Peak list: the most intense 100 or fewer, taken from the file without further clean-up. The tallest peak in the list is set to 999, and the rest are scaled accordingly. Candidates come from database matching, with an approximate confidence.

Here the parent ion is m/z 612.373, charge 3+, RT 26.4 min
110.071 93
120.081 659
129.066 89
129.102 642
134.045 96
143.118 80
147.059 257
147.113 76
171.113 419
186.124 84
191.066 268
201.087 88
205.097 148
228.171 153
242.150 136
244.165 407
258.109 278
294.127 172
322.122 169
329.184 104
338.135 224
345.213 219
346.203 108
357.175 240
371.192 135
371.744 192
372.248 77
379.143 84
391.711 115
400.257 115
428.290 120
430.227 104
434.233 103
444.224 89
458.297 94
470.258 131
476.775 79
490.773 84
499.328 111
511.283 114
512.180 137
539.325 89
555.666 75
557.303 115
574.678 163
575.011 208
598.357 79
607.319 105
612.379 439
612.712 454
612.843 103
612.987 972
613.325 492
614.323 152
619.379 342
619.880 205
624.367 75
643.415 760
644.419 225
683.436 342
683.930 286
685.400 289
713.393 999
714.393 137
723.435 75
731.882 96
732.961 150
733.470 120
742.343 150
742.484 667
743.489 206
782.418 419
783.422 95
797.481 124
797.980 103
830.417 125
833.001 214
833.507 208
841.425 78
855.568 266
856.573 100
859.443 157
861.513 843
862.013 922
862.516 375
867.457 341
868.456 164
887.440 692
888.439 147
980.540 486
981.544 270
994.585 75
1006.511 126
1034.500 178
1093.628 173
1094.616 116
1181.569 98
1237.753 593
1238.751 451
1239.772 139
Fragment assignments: int GA = 129.066 | y1-H2O+ = 129.102 | a2+ = 143.118 | y1+ = 147.113 | b2+ = 171.113 | int GK = 186.124 | int AE = 201.087 | int VK = 228.171 | b3+ = 242.150 | y2+ = 244.165 | int GAE = 258.109 | y3+ = 345.213 | int GAEV = 357.175 | b4+ = 371.192 | y7++ = 371.744 | y7++ isotope = 372.248 | int GKIT = 400.257 | y8++ = 428.290 | b9++ = 434.233 | y4+ = 458.297 | b5+ = 470.258 | b10++ = 490.773 | y16+++ = 555.666 | y17+++ = 574.678 | y17+++ isotope = 575.011 | b6+ = 598.357 | y12++ = 619.379 | y12++ isotope = 619.880 | y6+ = 643.415 | y6+ isotope = 644.419 | y14++ = 732.961 | y14++ isotope = 733.470 | y7+ = 742.484 | y7+ isotope = 743.489 | y15++ = 797.481 | y15++ isotope = 797.980 | y16++ = 833.001 | y16++ isotope = 833.507 | y8+ = 855.568 | y8+ isotope = 856.573 | y17++ = 861.513 | y17++ isotope = 862.013 | y17++ 2nd isotope = 862.516 | b9+ = 867.457 | b9+ isotope = 868.456 | b10+ = 980.540 | b10+ isotope = 981.544 | b11+ = 1093.628 | y12+ = 1237.753 | y12+ isotope = 1238.751
Best hit: IGAEVKPGDILVGKITPK (firm)
PTMs: none | Cleavages seen: 14 of 17 | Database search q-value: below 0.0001 | Protein match: DNA-directed RNA polymerase subunit beta (rpoB, B2UQY2) | Location: 821-838 | Taxon: Akkermansia muciniphila | Measured neutral mass: 1834.097 Da

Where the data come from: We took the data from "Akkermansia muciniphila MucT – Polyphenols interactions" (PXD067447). The sample is from Akkermansia muciniphila ATCC BAA-835. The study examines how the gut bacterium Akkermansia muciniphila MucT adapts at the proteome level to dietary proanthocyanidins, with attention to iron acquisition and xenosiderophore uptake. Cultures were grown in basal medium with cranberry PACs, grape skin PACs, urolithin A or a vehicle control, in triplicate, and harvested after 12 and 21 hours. The sample: strain: MucT (ATCC BAA-835); material: cells; medium: basal medium; treatment: vehicle control; time: 12 h. The peptides come from proteins digested with trypsin. The spectra come from Orbitrap Exploris 480, and fragmentation was by HCD.